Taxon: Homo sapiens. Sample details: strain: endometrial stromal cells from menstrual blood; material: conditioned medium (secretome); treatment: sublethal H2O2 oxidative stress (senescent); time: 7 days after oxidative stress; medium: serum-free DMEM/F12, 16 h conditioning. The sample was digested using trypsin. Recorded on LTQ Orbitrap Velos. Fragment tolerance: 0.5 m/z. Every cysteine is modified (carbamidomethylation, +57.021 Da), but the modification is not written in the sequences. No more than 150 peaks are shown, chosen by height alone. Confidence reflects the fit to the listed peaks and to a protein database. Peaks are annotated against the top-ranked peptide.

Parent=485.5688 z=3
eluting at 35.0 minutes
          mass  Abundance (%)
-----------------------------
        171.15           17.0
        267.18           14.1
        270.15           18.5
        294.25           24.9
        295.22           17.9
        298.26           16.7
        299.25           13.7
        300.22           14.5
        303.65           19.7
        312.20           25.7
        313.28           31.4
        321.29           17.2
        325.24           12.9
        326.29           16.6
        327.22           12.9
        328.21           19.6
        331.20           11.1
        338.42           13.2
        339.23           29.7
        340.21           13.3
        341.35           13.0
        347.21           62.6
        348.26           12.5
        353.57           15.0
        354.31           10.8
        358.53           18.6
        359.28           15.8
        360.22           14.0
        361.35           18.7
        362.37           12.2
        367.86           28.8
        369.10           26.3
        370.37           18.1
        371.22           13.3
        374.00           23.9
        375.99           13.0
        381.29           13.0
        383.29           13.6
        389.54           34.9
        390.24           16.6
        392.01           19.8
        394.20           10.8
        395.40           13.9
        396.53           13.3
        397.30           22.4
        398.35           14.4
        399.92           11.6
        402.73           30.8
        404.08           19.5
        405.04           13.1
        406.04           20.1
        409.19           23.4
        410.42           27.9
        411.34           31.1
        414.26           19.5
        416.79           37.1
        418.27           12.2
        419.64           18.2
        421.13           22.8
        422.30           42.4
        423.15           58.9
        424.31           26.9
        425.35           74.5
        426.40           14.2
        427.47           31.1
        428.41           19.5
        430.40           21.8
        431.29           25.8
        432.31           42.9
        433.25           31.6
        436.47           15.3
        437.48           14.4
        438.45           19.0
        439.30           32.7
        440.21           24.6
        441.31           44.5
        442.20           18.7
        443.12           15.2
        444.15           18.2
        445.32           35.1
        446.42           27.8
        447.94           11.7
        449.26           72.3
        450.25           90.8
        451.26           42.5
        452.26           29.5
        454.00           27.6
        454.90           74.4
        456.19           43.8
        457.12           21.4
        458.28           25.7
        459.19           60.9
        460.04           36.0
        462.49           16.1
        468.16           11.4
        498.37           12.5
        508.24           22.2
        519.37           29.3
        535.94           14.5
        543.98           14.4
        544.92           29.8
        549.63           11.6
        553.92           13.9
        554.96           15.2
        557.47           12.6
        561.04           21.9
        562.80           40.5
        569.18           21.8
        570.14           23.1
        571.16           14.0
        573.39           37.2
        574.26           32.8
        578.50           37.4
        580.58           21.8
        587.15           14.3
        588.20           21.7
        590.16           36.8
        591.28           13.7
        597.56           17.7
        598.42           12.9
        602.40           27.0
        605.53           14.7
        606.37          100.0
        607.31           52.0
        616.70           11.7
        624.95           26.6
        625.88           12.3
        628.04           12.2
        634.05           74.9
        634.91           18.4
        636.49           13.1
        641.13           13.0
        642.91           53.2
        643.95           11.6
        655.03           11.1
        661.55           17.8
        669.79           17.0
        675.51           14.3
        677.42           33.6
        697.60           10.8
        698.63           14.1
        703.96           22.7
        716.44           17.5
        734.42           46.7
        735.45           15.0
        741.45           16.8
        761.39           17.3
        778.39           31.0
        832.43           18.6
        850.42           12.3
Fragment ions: 331.20 = y3, 432.31 = y4, 519.37 = y5, 606.37 = y6, 677.42 = y7, 734.42 = y8, 367.86 = y8²⁺, 441.31 = y9²⁺, 578.50 = y11²⁺, 642.91 = y12²⁺, 171.15 = b2, 300.22 = b3, 778.39 = b7, 389.54 = b7²⁺, 425.35 = b8²⁺, 562.80 = b11²⁺, 313.28 = y3-H2O, 607.31 = y6 M+1, 735.45 = y8 M+1
Match: GLECNFGASSTALK [0.99]
Molecular formula: C61H99N17O22S
Calculated mass: 1453.6871 Da
Mass error: -1.8 ppm
Cleavages seen: 9 of 13
Protein: CCN family member 1 (CCN1, O00622)
Location: 75-88
Precursor neutral mass: 1453.685 Da